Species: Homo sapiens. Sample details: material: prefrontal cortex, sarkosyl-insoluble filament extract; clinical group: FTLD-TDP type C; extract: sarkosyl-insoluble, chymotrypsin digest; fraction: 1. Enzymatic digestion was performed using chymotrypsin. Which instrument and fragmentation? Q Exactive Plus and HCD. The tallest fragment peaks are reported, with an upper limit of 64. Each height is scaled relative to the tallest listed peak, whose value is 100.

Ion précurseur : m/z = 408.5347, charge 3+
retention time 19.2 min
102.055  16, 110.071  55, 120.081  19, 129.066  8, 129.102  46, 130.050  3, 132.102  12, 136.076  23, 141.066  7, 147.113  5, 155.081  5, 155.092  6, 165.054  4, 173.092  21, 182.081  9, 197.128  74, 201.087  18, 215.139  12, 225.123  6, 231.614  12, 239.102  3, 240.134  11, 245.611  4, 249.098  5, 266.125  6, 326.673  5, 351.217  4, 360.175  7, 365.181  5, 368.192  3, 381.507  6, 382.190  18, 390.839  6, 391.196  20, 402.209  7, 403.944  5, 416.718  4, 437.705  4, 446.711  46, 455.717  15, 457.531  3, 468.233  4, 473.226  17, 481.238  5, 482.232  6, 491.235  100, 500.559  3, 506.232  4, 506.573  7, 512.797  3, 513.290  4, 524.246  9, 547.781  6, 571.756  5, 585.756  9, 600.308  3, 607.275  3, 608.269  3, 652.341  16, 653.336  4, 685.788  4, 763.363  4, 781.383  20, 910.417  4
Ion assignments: 182.081 [y1]; 239.102 [y2]; 524.246 [y4]; 652.341 [y5]; 326.673 [y5^2]; 781.383 [y6]; 391.196 [y6^2]; 455.717 [y7^2]; 491.235 [y8^2]; 547.781 [y9^2]; 506.232 [y4-H2O]; 382.190 [y6-H2O^2]; 446.711 [y7-H2O^2]; 482.232 [y8-H2O^2]; 225.123 [b2-H2O]; 102.055 [a1]; 215.139 [a2]; 173.092 [int(AE-CO)]; 201.087 [int(AE)]; 136.076 [Y immonium]
Peptide candidates:
1) ELAEEKREGY, 99%
PTMs: none
Chemical formula: C52H82N14O20
Theoretical neutral mass: 1222.5830 Da
Intensity explained: 47%
Protein's organism: Homo sapiens
Observed mass: 1222.582 Da